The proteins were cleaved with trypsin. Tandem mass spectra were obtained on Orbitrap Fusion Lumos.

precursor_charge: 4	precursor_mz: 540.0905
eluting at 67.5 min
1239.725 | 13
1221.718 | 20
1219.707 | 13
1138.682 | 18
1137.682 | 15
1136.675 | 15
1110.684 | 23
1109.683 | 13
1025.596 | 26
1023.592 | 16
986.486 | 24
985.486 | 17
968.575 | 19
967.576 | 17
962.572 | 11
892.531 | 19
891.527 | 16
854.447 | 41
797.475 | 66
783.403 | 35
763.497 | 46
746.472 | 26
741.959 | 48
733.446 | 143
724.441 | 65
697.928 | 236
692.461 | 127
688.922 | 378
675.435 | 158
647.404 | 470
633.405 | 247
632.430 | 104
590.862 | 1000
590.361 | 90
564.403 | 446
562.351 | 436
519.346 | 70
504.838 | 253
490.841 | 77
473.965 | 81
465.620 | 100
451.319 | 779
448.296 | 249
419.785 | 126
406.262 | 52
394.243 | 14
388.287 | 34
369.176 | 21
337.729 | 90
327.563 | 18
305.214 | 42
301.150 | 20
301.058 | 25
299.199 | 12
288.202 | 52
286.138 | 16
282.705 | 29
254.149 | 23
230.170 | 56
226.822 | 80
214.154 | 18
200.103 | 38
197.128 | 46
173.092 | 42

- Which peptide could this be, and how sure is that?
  {"[+304.2071]-TK[+304.2071]GIDGLTAQLK[+304.2071]": 0.99}

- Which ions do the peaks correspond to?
  * 451.32 = y1
* 564.40 = y2
* 282.71 = y2(2+)
* 692.46 = y3
* 763.50 = y4
* 406.26 = b1
* 419.79 = b2(2+)
* 448.30 = b3(2+)
* 504.84 = b4(2+)
* 562.35 = b5(2+)
* 590.86 = b6(2+)
* 647.40 = b7(2+)
* 697.93 = b8(2+)
* 733.45 = b9(2+)
* 797.48 = b10(2+)
* 675.44 = y3-NH3
* 746.47 = y4-NH3
* 688.92 = b8-H2O(2+)
* 724.44 = b9-H2O(2+)
* 173.09 = TA internal
* 200.10 = AQ internal
* 286.14 = GID internal
* 301.15 = TAQ internal
* 305.21 = whole tag
Likely co-fragmented peptide: [+304.2071]-TLLMAGVSHDLR, 3+, precursor 539.64. Ions: y2 288.20, b2 519.35, b3 632.43, y8 854.45, b6 891.53, y9 985.49